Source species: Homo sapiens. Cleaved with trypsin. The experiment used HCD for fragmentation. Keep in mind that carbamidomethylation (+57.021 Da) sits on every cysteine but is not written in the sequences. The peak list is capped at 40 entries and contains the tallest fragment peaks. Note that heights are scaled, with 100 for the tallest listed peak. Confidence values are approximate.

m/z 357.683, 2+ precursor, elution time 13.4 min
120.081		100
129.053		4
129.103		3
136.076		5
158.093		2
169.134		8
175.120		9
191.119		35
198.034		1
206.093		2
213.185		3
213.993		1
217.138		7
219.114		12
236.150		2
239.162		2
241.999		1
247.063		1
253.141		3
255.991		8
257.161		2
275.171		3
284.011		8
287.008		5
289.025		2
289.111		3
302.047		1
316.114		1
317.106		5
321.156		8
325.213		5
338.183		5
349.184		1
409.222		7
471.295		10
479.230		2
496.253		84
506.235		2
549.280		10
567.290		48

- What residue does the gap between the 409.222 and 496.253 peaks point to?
  The peaks are 87.031 apart, matching serine (S) with residue mass 87.032.

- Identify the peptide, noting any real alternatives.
  1. FASAYR (99%)

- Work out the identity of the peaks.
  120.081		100 F immonium
129.053		4 unassigned
129.103		3 unassigned
136.076		5 Y immonium
158.093		2 y1-NH3+
169.134		8 unassigned
175.120		9 y1+
191.119		35 a2+
198.034		1 unassigned
206.093		2 unassigned
213.185		3 unassigned
213.993		1 unassigned
217.138		7 unassigned
219.114		12 b2+
236.150		2 unassigned
239.162		2 unassigned
241.999		1 unassigned
247.063		1 unassigned
253.141		3 unassigned
255.991		8 unassigned
257.161		2 unassigned
275.171		3 unassigned
284.011		8 unassigned
287.008		5 unassigned
289.025		2 unassigned
289.111		3 unassigned
302.047		1 unassigned
316.114		1 unassigned
317.106		5 unassigned
321.156		8 y2-NH3+
325.213		5 unassigned
338.183		5 y2+
349.184		1 unassigned
409.222		7 y3+
471.295		10 unassigned
479.230		2 y4-NH3+
496.253		84 y4+
506.235		2 unassigned
549.280		10 y5-H2O+
567.290		48 y5+

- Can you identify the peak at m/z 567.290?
  The ion observed at m/z 567.290 is y5+. It represents the last 5 residues (ASAYR), charge 1+.